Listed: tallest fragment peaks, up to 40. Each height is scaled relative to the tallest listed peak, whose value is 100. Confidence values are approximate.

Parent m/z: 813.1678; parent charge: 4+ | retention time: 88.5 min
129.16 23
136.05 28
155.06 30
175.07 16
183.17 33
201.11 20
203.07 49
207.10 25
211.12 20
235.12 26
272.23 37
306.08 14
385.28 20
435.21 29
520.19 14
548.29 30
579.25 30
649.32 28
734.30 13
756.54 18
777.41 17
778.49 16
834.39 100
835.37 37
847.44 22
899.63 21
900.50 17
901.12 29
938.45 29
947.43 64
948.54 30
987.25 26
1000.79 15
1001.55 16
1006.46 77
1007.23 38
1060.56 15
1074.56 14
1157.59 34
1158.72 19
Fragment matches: [(175.07, "y1 +R"), (272.23, "y2 +P"), (385.28, "y3 +L"), (649.32, "y5 +TY"), (777.41, "y6 +Q"), (834.39, "y7 +G"), (947.43, "y8 +L"), (1060.56, "y9 +I"), (1157.59, "y10 +P"), (579.25, "y10^2"), (235.12, "b2 +AY"), (306.08, "b3 +A"), (435.21, "b4 +E"), (734.30, "b6 +IW"), (847.44, "b7 +L"), (207.10, "a2"), (548.29, "y4 or b5"), (136.05, "immonium Y"), (835.37, "y7+i"), (948.54, "y8+i"), (1158.72, "y10+i")]
First choice: AYAEIWLDQEKVATTDEEPILGQTYLPR (prob. 0.90)
Mods: none
Formula: C147H225N35O48
Precursor mass error: +5.5 ppm
Observed mass: 3248.642 Da
Order not shown by the fragments: A1-Y2, I5-W6, D8-E18, T24-Y25

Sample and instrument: Digestion of the proteins employed trypsin. Fragment spectra were generated by HCD and measured on Orbitrap Fusion. The fragment scans are low resolution (about ±0.5 m/z).